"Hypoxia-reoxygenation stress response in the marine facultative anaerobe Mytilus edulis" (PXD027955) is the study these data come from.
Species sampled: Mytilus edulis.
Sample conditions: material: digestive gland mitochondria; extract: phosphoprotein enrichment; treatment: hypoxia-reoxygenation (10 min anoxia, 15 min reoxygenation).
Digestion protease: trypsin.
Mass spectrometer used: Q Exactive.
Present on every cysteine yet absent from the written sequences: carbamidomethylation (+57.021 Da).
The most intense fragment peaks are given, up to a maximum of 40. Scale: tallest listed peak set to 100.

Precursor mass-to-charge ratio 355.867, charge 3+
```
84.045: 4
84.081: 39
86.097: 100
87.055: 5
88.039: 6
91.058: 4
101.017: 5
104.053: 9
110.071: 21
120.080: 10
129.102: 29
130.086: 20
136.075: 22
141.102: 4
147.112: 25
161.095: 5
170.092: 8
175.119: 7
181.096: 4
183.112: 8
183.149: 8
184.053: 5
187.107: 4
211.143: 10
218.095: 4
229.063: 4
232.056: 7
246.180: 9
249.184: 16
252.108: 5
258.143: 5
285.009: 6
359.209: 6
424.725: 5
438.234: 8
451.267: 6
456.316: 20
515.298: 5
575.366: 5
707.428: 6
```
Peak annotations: Imm-L/I = 86.097, Imm-K-NH3 = 84.081, y1-H2O = 129.102, y1 = 147.112, Imm-H = 110.071, y1-NH3 = 130.086, y4 = 456.316, int(PL) = 211.143, y2 = 246.180, Imm-M = 104.053, int(PL-CO) = 183.149, y6 = 707.428, Imm-N = 87.055, int(NH) = 252.108
Candidate: LNMNHPLVK, 99%
Chemical formula: C47H80N14O12S
Intensity explained: 64%
Taxon: Mytilus edulis
Neutral mass: 1064.579 Da
Stretches of unproven order: L1-M3, N4-H5, P6-L7